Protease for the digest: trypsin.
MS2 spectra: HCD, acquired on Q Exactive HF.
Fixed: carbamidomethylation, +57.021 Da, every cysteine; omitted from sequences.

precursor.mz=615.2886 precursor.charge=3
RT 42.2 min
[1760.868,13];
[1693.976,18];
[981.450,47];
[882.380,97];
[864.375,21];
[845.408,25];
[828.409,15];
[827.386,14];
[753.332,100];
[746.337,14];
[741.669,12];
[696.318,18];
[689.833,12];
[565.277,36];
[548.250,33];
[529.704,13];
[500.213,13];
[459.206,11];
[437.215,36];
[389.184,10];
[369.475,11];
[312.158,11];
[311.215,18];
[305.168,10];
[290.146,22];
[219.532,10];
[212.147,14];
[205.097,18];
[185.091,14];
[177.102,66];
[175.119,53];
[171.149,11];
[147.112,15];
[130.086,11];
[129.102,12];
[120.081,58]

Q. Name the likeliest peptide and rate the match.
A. GFTTELDVVEGMQFDR, probability 99%

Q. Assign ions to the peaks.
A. y1 = 175.119 | y2 = 290.146 | y3 = 437.215 | y4 = 565.277 | y5 = 696.318 | y6 = 753.332 | y7 = 882.380 | y8 = 981.450 | b2 = 205.097 | y4-NH3 = 548.250 | y7-H2O = 864.375 | b4-H2O = 389.184 | b7-H2O = 746.337 | b8-H2O = 845.408 | a2 = 177.102 | int(TELD) = 459.206 | Imm-F = 120.081

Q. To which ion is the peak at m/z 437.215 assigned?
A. m/z 437.215 is assigned as y3, that is, the last 3 residues (FDR), charge 1+.